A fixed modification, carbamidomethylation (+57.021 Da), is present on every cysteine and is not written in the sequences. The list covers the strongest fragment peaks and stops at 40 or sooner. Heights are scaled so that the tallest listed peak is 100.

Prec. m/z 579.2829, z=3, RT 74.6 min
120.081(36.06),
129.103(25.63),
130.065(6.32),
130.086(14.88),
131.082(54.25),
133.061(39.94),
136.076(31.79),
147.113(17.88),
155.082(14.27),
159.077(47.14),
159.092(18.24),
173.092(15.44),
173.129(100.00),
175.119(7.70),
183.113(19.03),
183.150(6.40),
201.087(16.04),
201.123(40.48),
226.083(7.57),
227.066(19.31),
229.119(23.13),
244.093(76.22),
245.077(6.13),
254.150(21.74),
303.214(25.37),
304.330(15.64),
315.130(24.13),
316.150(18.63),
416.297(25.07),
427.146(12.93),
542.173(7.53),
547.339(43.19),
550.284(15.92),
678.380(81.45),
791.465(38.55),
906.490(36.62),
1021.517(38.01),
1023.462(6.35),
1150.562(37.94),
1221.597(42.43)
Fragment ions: {"y1 +K": 147.113, "y2 +R": 303.214, "y3 +L": 416.297, "y4 +M": 547.339, "y5 +M": 678.380, "y6 +I": 791.465, "y7 +D": 906.490, "y8 +D": 1021.517, "y9 +E": 1150.562, "y10 +A": 1221.597, "b2 +AS": 159.077, "y1-H2O": 129.103, "y1-NH3": 130.086, "b3-H2O": 254.150, "a2": 131.082, "int AE-CO": 173.092, "int SL-CO": 173.129, "int SL-H2O": 183.113, "int AE": 201.087, "int SL": 201.123, "int ED-H2O": 227.066, "int LD": 229.119, "int DQ": 244.093, "int ED": 245.077, "int DQA": 315.130, "int SLD": 316.150}
Call: ASLDQAEDDIMMLRK 99%
PTMs: none | Molecular formula: C71H122N20O26S2 | Mass error: -0.7 ppm | Intensity explained: 80% | Backbone bonds with an ion: 11 of 14 | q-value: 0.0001 | Precursor neutral mass: 1734.827 Da

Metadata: The sample was digested using trypsin. Instrument used: Q Exactive.